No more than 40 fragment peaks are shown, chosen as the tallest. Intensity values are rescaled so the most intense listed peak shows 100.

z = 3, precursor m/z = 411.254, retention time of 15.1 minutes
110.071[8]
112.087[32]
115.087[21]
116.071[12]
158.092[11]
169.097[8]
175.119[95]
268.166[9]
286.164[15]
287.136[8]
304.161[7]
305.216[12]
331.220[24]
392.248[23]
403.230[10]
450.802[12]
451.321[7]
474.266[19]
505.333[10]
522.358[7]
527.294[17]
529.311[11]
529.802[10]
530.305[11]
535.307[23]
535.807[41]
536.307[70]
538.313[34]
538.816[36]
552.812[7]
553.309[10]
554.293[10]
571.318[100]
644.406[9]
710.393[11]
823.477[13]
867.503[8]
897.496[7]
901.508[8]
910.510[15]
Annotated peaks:
112.087,immonium R-NH3
158.092,y1-NH3+
169.097,internal-PA
175.119,y1+
268.166,internal-PAV
286.164,y5++
287.136,y2-NH3+
304.161,y2+
305.216,intact tag
331.220,b3++
392.248,b1+
403.230,y3+
474.266,y4+
505.333,b2+
529.311,b7++
553.309,y5-H2O+
554.293,y5-NH3+
571.318,y5+
644.406,b3-NH3+
710.393,y6-NH3+
823.477,y7-NH3+
Top hit: [+304.2071]-SLRPAVER
Match confidence: 99%
Modified residues: a TMTpro tag on the N-terminus; Theoretical neutral mass: 1230.7369 Da; Matched intensity: 56%; Cleavages seen: 7 of 7; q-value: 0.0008; Residues the ladder does not order: none

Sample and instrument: The sample was taken from Homo sapiens. The sample: material: cells. Digestion was done with trypsin. The fragmentation method was HCD.